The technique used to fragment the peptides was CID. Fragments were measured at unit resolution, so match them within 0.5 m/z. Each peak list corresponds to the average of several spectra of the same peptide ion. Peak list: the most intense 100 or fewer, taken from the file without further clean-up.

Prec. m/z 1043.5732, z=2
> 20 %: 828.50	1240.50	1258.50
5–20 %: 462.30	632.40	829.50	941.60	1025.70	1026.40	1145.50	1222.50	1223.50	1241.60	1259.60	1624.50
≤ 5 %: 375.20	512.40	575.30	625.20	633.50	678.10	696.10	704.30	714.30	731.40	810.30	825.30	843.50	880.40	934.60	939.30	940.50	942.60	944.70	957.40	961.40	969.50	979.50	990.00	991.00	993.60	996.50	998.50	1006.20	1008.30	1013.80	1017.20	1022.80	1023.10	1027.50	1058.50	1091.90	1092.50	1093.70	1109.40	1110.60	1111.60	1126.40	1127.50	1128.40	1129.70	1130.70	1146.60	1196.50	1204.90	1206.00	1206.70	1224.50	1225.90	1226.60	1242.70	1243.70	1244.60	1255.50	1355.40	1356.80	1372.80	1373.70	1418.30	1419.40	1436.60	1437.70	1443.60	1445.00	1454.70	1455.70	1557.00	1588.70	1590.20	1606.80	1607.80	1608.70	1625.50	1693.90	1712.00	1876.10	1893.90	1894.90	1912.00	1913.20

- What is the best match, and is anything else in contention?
    SLSEILAENSTLPVGISSIR (prob. 0.99)

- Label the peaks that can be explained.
  y4 462.30; y6 632.40; y6 M+1 633.50; b8-H2O 825.30; y8 828.50; y8 M+1 829.50; b9-NH3 940.50; y9 941.60; y9 M+1 942.60; b9 957.40; y10-NH3 1025.70; b10-H2O 1026.40; b11-H2O 1127.50; b11-H2O M+1 1128.40; y11 1129.70; y11 M+1 1130.70; b11 1145.50; b11 M+1 1146.60; b12-H2O 1240.50; y12 1243.70; y12 M+1 1244.60; b12 1258.50; b12 M+1 1259.60; y13 1372.80; y13 M+1 1373.70; b14 1454.70; b14 M+1 1455.70; b16-NH3 1607.80; b16-NH3 M+1 1608.70; b17 1712.00; b19 1912.00; b19 M+1 1913.20

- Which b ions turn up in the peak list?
  b9, b11, b12, b14, b17 and b19.